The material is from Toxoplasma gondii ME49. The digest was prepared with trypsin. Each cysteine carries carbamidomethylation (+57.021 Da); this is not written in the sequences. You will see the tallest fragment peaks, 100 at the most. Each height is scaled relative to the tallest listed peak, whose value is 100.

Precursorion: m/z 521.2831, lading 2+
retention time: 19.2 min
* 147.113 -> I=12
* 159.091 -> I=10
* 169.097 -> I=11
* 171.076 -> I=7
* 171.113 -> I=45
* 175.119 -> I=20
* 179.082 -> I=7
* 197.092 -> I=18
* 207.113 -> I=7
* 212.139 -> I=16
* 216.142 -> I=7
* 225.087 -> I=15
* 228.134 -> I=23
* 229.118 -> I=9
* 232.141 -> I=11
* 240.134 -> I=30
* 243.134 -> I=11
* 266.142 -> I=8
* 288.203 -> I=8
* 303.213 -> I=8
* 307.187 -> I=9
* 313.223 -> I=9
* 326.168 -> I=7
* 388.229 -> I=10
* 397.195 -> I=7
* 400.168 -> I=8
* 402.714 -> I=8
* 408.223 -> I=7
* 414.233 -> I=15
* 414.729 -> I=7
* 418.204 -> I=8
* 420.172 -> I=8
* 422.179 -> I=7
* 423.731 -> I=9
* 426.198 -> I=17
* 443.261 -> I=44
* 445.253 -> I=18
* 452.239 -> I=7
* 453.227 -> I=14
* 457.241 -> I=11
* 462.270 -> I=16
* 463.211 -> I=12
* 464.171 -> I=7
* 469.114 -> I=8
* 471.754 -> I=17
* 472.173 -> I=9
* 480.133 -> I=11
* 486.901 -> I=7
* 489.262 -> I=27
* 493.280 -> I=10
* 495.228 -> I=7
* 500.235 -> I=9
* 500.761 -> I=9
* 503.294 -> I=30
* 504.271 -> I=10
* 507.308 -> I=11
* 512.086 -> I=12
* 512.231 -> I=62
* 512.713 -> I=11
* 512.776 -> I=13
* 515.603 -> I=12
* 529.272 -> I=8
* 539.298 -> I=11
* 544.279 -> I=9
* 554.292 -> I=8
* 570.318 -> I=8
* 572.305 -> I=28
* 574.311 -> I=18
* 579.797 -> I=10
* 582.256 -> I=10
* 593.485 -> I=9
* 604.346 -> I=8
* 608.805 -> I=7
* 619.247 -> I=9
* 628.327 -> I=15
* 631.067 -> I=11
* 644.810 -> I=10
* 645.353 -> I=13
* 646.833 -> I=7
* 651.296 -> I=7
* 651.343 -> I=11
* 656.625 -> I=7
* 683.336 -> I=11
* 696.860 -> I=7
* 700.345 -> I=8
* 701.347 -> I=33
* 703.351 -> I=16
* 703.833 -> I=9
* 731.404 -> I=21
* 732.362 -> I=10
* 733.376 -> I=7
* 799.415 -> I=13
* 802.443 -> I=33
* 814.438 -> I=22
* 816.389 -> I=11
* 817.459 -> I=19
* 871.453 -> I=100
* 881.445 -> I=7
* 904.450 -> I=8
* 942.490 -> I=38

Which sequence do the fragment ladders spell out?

The neutral mass is 1040.552 Da for the 2+ precursor at m/z 521.2831.

y ions: C-terminus first, starting mass water plus a proton (19.018):
y1 147.113: +128.095 = K
y(n) 443.261: +296.148 = a gap that this step does not resolve
y(n) 572.305: +129.044 = E
y(n) 701.347: +129.042 = E
y(n) 814.438: +113.091 = L/I
y(n) 871.453: +57.015 = G
y(n) 942.490: +71.037 = A
Whole peptide (MH+) minus the last y ion: 99.07 = V

b series, read from the N-terminus, beginning at a proton (1.007):
b2 171.113: +170.106 = a gap consistent with A + V, or G + L/I
b3 228.134: +57.021 = G

Result: VAGLEE[296.148]K, incomplete where a mass is shown. Any L could be I.

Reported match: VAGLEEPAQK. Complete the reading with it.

296.148: PAQ, 296.148 by calculation
Total: 1040.550 Da calculated, 1040.552 Da from the precursor.

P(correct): 0.99
Ion assignments: 147.113 y(1), 171.113 b(2), 228.134 b(3), 426.198 EPAQ internal, 443.261 y(4), 471.754 y(9)++, 554.292 y(5)-H2O, 572.305 y(5), 683.336 y(6)-H2O, 701.347 y(6), 814.438 y(7), 871.453 y(8), 942.490 y(9)